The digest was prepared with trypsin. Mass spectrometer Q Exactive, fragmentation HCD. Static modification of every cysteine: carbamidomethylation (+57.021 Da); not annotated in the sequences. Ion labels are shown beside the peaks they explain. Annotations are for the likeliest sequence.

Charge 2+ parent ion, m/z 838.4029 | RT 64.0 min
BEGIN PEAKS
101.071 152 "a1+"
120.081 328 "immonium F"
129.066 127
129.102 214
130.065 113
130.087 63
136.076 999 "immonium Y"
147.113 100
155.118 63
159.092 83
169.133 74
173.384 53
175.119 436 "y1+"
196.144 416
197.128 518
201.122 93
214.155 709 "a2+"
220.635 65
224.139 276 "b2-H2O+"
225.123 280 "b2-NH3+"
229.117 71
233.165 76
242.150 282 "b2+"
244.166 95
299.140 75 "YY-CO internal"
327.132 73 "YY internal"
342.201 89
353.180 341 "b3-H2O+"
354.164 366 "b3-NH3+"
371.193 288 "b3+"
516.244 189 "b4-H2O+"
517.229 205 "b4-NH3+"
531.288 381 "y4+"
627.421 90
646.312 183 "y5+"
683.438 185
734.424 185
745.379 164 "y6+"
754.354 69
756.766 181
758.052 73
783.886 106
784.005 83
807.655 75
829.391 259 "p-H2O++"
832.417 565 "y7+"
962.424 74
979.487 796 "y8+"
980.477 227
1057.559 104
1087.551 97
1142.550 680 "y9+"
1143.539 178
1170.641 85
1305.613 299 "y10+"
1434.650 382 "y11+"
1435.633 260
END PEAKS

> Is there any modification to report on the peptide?
None.

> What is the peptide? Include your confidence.
QIEYYFSVDNLER - 99%

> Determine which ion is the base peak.
That's immonium Y at m/z 136.076, in other words the immonium ion of tyrosine.

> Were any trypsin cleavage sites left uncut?
No, none.

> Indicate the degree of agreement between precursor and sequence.
Referenced to the computed m/z of 838.4018, the error is +1.4 ppm.

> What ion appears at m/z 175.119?
The peak at m/z 175.119 belongs to y1+, i.e. the last residue (R), charge 1+.